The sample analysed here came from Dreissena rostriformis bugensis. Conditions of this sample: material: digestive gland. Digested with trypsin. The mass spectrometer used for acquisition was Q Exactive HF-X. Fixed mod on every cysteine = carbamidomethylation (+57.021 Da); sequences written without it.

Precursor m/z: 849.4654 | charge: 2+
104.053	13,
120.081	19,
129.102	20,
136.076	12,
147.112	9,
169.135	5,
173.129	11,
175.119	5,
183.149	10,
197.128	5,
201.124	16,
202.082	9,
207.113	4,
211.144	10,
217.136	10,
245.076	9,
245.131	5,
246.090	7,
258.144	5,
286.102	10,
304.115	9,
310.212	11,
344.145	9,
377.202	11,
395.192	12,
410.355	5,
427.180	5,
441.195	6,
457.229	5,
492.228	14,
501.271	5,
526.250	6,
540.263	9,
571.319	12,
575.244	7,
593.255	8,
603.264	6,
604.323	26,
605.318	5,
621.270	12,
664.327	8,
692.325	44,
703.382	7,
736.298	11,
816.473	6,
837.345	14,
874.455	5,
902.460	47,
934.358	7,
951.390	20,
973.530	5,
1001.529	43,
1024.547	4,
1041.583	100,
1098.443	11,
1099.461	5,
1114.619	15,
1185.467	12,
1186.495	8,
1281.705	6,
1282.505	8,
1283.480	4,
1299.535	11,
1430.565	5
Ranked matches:
  TVVDELPGAIVPFQGR, probability 90%
PTMs: none; Formula: C77H124N20O23; Calculated mass: 1696.9148 Da; Error: +0.8 ppm; Bonds covered: 6 of 15; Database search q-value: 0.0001; Source protein: Splicing factor 3B subunit 3 (DPMN_172961, A0A9D4IF30); Measured neutral mass: 1696.916 Da; Residues whose order the peaks leave open: T1-V2, V3-L6, P7-A9, P12-G15
Fragment annotation: 120.081 -> imm F | 173.129 -> a2 | 175.119 -> y1 | 201.124 -> b2 | 310.212 -> internal IVP | 344.145 -> internal VDE | 457.229 -> internal VDEL | 526.250 -> b5-H2O | 604.323 -> y5 | 703.382 -> y6 | 816.473 -> y7 | 1041.583 -> y10
Probably co-isolated: KYDADVPLVLMNSFNTDEDTEK/3 at m/z 848.73, with 147.112 -> y1 | 377.202 -> y3 | 492.228 -> y4 | 593.255 -> b5 | 621.270 -> y5 | 692.325 -> b6 | 736.298 -> y6 | 837.345 -> y7 | 902.460 -> b8 | 951.390 -> y8 | 1001.529 -> b9 | 1114.619 -> b10 | 1299.535 -> y11 | 1430.565 -> y12